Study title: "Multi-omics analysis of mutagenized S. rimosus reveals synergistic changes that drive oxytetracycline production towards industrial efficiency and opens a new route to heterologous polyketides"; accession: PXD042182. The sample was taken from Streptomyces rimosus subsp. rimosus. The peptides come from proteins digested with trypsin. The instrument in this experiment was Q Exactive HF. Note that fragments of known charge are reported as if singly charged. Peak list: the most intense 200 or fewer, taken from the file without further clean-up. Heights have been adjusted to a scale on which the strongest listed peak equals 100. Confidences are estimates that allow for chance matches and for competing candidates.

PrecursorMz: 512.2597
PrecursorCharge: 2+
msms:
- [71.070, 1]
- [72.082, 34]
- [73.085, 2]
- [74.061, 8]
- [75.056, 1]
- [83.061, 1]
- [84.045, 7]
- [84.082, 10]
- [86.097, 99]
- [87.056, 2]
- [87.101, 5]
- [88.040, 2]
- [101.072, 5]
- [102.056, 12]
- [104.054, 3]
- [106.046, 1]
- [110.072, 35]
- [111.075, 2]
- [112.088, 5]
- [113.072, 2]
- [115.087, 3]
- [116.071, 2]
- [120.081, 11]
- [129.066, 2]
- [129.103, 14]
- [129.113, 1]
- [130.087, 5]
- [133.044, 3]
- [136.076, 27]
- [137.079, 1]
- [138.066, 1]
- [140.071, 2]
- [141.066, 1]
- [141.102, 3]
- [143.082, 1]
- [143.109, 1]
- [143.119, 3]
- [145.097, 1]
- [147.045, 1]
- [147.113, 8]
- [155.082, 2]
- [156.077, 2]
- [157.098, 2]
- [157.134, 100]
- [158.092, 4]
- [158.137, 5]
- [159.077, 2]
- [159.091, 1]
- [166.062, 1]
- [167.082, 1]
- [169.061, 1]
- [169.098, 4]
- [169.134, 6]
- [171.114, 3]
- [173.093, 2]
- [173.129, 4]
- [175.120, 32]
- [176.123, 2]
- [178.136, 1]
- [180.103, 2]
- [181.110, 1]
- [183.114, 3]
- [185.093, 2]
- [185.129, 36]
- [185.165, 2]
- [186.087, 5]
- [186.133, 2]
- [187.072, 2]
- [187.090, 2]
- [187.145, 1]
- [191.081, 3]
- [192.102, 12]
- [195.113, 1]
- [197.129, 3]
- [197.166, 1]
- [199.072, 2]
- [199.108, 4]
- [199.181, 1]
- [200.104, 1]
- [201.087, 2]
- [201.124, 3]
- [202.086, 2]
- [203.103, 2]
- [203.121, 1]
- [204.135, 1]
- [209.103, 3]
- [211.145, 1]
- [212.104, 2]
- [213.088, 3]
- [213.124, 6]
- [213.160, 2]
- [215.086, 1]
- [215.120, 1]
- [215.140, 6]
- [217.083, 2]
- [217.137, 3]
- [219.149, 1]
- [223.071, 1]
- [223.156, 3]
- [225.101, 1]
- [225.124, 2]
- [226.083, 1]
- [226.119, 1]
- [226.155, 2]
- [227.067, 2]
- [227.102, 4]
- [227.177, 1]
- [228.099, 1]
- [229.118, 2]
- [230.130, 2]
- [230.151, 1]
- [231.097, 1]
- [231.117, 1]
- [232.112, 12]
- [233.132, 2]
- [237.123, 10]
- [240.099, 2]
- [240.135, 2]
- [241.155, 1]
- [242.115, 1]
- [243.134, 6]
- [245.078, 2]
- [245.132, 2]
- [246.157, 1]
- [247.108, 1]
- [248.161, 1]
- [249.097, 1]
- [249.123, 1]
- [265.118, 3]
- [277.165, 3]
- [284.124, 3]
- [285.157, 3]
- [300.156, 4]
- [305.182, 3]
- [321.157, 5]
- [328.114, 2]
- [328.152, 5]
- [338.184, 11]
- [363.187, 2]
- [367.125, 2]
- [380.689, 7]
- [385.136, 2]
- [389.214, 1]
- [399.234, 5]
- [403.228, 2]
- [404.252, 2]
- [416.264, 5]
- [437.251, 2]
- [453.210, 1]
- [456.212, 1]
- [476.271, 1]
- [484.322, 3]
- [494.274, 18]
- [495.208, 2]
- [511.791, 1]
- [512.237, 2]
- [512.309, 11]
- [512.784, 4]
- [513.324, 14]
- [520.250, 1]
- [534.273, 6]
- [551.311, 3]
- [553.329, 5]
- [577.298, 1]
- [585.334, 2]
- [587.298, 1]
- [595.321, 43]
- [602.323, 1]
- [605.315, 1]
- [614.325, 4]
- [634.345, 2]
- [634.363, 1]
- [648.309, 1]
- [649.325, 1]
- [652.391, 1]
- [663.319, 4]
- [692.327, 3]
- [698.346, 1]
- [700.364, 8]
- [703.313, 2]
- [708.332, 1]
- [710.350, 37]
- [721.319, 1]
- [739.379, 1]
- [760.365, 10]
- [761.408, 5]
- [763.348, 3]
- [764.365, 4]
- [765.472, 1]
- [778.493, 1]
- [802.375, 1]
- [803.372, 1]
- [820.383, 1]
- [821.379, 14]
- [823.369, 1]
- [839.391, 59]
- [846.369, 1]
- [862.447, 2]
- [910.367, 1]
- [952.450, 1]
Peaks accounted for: y1 (175.120) | y2 (338.184) | y3 (437.251) | y4 (494.274) | y5 (595.321) | y6 (710.350) | y7 (839.391) | b2 (185.129) | y1-NH3 (158.092) | y2-NH3 (321.157) | y7-H2O (821.379) | a2 (157.134) | GV-CO internal (129.103) | TG-H2O internal (141.066) | GV internal (157.098) | TG internal (159.077) | DT-H2O internal (199.072) | LE-CO internal (215.140) | DT internal (217.083) | LE-H2O internal (225.124) | ED-H2O internal (227.067) | LE internal (243.134) | ED internal (245.078) | immonium V (72.082) | immonium T (74.061) | immonium E-H2O (84.045) | immonium L/I (86.097) | immonium D (88.040) | immonium E (102.056) | immonium R-NH3 (112.088) | immonium R (129.113) | immonium Y (136.076) | immonium V 13C (73.085) | immonium L/I 13C (87.101) | immonium Y 13C (137.079) | a2 13C (158.137) | y1 13C (176.123) | b2 13C (186.133)
Proposed peptide: ALEDTGVYR
Confidence in the match: confident
Other contenders: none in contention
Monoisotopic mass: 1022.5033 Da
Precursor mass error: +1.5 ppm
Intensity explained: 58%
Backbone bonds with an ion: 7 of 8
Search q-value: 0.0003
Source protein: DinB superfamily protein (SRIMR7_35320, A0ABY3ZBD2)
Protein's organism: Streptomyces rimosus
Stretches of unproven order: A1-L2